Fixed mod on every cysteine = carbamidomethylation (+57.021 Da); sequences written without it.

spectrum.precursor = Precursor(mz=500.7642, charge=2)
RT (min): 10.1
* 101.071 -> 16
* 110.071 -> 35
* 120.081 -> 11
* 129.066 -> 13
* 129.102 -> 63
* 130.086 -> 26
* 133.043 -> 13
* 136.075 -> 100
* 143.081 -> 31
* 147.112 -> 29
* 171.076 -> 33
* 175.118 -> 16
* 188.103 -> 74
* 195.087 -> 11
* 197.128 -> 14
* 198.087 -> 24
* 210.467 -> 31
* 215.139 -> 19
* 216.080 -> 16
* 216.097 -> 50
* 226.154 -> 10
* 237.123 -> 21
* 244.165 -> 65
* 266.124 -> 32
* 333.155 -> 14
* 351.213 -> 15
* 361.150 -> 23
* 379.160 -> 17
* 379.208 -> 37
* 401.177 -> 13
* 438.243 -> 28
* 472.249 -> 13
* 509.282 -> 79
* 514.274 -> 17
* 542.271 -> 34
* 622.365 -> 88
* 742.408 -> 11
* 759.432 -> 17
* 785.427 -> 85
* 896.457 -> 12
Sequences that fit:
1) NTYLAGHPK, probability 0.99
PTMs: none | Molecular formula: C45H69N13O13 | Monoisotopic mass: 999.5138 Da | Precursor mass error: +0.1 ppm | Intensity explained: 72% | Cleavages seen: 6 of 8 | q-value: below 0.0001 | Protein: FK506-binding protein 5-like (LOC116290839, A0A6P8HFQ2) | Location: 611-619 | Order not fixed by the main ion series: N1-T2, G6-H7
Peaks accounted for: AG-28 internal at 101.071, H immonium at 110.071, AG internal at 129.066, y1-18 at 129.102, y1-17 at 130.086, Y immonium at 136.075, y1 at 147.112, a2 at 188.103, GH internal at 195.087, b2-18 at 198.087, b2 at 216.097, y2-18 at 226.154, y2 at 244.165, AGH internal at 266.124, b3-18 at 361.150, b3 at 379.160, LAGH internal at 379.208, y4 at 438.243, y5 at 509.282, y6 at 622.365, y7 at 785.427

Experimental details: The material is from Actinia fragacea. The sample: material: nematocysts; extract: SDT buffer protein extract, trypsin digest. Digestion of the proteins employed trypsin. Which instrument? Q Exactive HF.